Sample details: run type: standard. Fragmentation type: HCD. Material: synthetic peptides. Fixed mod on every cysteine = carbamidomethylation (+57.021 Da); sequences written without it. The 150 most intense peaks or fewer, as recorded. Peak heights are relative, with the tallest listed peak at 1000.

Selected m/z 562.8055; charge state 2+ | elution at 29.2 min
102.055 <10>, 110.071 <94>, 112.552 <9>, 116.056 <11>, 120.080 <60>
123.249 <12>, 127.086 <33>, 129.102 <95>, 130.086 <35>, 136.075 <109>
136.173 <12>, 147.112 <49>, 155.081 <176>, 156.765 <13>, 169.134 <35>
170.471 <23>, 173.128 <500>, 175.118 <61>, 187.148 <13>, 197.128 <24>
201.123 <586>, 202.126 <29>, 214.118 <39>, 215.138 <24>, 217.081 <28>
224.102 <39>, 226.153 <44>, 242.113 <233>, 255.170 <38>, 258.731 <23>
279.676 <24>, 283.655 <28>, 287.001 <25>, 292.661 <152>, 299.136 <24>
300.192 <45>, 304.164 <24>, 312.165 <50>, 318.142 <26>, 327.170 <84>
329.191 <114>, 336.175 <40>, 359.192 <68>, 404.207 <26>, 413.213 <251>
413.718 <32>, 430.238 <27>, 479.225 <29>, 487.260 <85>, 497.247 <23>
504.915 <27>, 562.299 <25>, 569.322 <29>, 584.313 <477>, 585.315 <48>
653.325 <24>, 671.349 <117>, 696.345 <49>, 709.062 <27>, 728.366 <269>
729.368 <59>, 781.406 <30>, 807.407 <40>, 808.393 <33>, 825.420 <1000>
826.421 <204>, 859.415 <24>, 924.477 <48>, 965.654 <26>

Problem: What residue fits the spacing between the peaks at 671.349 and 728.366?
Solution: A residue mass of 57.021, that of glycine (G), matches the observed gap of 57.017.

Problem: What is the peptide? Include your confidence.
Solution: SLVPGSPGTPGR (prob. 0.99)

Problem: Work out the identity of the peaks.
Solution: 175.118 y(1) +R | 329.191 y(3) +PG | 430.238 y(4) +T | 487.260 y(5) +G | 584.313 y(6) +P | 292.661 y(6)++ | 671.349 y(7) +S | 336.175 y(7)++ | 728.366 y(8) +G | 825.420 y(9) +P | 413.213 y(9)++ | 924.477 y(10) +V | 201.123 b(2) +SL | 300.192 b(3) +V | 312.165 y(3)-NH3 | 283.655 y(6)-H2O++ | 653.325 y(7)-H2O | 327.170 y(7)-H2O++ | 807.407 y(9)-H2O | 808.393 y(9)-NH3 | 404.207 y(9)-H2O++ | 173.128 a(2) | 127.086 int(PG-CO) | 155.081 int(PG) | 169.134 int(VP-CO) | 197.128 int(VP) | 224.102 int(PGS-H2O) | 242.113 int(PGS) | 299.136 int(GSPG) | 202.126 b(2) iso1 | 413.718 y(9)++ iso1 | 585.315 y(6) iso1 | 729.368 y(8) iso1 | 826.421 y(9) iso1

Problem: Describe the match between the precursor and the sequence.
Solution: The theoretical value, m/z 562.8066, yields a relative error of -1.9 ppm.

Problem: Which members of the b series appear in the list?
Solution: b2 and b3.

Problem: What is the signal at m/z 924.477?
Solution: Assignment for m/z 924.477: y(10), i.e. the last 10 residues (VPGSPGTPGR), charge 1+.